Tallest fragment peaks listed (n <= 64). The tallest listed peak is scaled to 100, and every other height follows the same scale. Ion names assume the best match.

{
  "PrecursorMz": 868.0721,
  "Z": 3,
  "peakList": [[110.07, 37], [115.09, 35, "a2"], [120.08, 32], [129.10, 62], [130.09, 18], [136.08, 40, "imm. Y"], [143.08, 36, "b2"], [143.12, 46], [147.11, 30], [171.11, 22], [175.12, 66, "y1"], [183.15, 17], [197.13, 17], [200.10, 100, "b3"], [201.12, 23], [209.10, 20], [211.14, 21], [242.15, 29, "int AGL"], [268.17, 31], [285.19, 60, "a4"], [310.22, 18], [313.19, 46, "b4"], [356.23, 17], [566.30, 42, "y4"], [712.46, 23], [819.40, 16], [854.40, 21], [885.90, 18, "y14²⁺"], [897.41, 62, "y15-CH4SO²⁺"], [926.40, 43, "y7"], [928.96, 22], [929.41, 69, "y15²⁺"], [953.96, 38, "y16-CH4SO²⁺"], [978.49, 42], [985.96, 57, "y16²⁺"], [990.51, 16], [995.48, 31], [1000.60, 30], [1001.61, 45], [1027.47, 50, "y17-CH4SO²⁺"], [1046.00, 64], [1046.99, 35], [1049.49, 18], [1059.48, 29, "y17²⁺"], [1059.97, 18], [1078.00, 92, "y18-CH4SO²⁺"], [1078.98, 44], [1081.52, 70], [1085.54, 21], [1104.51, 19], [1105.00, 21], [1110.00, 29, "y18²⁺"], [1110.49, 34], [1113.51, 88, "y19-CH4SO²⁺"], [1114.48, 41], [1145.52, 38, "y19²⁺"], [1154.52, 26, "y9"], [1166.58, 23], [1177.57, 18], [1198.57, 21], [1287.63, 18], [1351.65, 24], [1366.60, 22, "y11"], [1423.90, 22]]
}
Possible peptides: {"AAGLATM(ox)ISTM(ox)RPDIDNMDEYVR": 0.99}
Modified residues: oxidation on M7 and oxidation on M11
Matched intensity: 49%
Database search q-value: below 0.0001
Protein match: Splicing factor 3B subunit 1 (SF3B1, O75533)
Location: 603-625
Species: Homo sapiens

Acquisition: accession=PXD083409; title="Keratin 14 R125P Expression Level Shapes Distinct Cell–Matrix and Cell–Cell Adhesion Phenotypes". Biological source: Homo sapiens. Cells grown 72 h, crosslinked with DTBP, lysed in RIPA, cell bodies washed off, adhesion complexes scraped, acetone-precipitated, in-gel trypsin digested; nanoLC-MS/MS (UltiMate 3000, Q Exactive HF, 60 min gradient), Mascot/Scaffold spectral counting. Conditions of this sample: material: integrin adhesion complexes from keratinocytes; time: 72 h culture; extract: DTBP-crosslinked integrin adhesion complex isolation, in-gel trypsin digestion. The protease here was trypsin. Measured on Q Exactive HF.